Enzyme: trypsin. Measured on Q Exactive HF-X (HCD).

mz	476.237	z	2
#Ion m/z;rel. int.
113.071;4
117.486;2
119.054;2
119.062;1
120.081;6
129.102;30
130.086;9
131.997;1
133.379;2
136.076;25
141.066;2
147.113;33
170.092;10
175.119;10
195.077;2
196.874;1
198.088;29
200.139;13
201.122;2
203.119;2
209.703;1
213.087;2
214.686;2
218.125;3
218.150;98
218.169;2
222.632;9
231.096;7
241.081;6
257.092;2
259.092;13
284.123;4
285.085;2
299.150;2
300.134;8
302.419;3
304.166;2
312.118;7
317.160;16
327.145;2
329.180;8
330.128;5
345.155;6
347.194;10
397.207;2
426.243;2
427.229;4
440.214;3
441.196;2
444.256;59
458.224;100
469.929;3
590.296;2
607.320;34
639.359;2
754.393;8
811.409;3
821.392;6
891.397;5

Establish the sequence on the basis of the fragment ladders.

The precursor ion at m/z 476.237 carries charge 2+, so its neutral mass is 950.459 Da.

Take water plus a proton (19.018) as the start and read the y series from the C-terminus:
y1 175.119: +156.101 = R
y ion 444.256: +269.137 = an unassigned stretch
y ion 607.320: +163.064 = Y
y ion 754.393: +147.073 = F
y ion 811.409: +57.016 = G
Mass difference, last y ion to MH+: 140.06 = N with the terminal +26.02

The b-ion series, read from the N-terminus, with a start of 1.007 (one proton):
b1 141.066: +140.059 = N with the terminal +26.02
b2 198.088: +57.022 = G
b3 345.155: +147.067 = F

Combined: (+26)-NGFY<gap 269.137>R. These steps give only the mass of each gap.

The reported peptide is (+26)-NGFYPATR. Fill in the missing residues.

PAT accounts for the 269.137 gap (calc. 269.138).
Calculated mass 950.461 Da; observed 950.459 Da.

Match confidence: 0.90
Fragment assignments:
* 444.256 = y4
* 607.320 = y5
* 198.088 = b2
* 136.076 = imm(Y)
* 317.160 = a3
* 175.119 = y1
* 170.092 = a2
* 222.632 = y4 2+
* 754.393 = y6
* 345.155 = b3
* 120.081 = imm(F)
* 427.229 = y4-NH3
* 113.071 = a1
* 811.409 = y7
* 304.166 = y5 2+
* 327.145 = b3-H2O
* 397.207 = y7-H2O 2+
* 141.066 = b1
* 426.243 = y4-H2O
* 590.296 = y5-NH3